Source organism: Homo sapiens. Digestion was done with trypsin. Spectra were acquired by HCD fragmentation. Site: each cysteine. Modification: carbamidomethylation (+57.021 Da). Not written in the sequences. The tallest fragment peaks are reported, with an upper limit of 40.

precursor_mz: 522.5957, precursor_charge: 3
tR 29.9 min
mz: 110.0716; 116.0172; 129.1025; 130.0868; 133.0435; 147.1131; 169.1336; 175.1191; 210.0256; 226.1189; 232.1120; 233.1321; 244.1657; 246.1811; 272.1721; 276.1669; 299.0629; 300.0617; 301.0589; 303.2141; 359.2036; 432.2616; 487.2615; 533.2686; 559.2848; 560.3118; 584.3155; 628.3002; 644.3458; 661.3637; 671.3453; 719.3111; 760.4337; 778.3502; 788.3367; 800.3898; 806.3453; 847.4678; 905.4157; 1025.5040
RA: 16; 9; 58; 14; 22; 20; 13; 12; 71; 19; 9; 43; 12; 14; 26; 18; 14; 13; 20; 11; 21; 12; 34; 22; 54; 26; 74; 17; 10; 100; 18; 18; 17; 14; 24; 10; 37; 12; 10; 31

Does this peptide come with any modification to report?
No, none.

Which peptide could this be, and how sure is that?
RLSSDCSVTQERK - confident

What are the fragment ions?
147.1131	y_1
303.2141	y_2
432.2616	y_3
560.3118	y_4
661.3637	y_5
760.4337	y_6
847.4678	y_7
559.2848	b_5
719.3111	b_6
806.3453	b_7
905.4157	b_8
129.1025	y_1-H2O
130.0868	y_1-NH3
644.3458	y_5-NH3
788.3367	b_7-H2O
778.3502	a_7
133.0435	imm. C(cam)